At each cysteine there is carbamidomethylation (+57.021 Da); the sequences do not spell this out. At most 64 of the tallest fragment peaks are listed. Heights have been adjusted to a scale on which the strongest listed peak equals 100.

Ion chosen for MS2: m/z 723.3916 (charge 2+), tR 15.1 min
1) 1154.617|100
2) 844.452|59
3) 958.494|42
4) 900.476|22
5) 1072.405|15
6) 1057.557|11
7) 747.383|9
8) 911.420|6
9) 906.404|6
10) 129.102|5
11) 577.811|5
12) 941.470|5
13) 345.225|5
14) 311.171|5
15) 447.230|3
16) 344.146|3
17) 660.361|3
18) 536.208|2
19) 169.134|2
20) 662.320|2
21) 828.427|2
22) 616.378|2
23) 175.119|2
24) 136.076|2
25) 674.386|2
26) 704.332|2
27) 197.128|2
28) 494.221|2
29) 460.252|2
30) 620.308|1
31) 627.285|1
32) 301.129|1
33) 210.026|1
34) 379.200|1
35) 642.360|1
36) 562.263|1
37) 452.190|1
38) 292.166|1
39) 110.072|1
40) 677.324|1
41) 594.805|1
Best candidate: YKPVNPSTVDLGR
Certainty: very strong, 99%
Modifications: none
Elemental formula: C64H104N18O20
Calculated monoisotopic mass: 1444.7674 Da
Explained intensity: 72%
Backbone bonds with an ion: 8 of 12
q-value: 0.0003
Neutral mass: 1444.769 Da
Fragment ions:
mz,ion
1154.617,y11
844.452,y8
958.494,y9
1057.557,y10
577.811,y11^2
941.470,y9-17
345.225,y3
311.171,PVN internal
660.361,y6
169.134,PV-28 internal
175.119,y1
136.076,Imm-Y
197.128,PV internal
460.252,y4
642.360,y6-18
292.166,b2

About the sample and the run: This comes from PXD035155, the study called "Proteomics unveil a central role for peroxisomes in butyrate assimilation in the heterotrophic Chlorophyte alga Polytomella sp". This sample is of Polytomella sp. SAG 198.80 origin. Recorded for this sample: strain: SAG 198.80; material: cells; medium: HBP medium with butyrate (1 gC/L); time: exponential growth phase. The peptides come from proteins digested with trypsin. Instrument for these spectra: Q Exactive HF.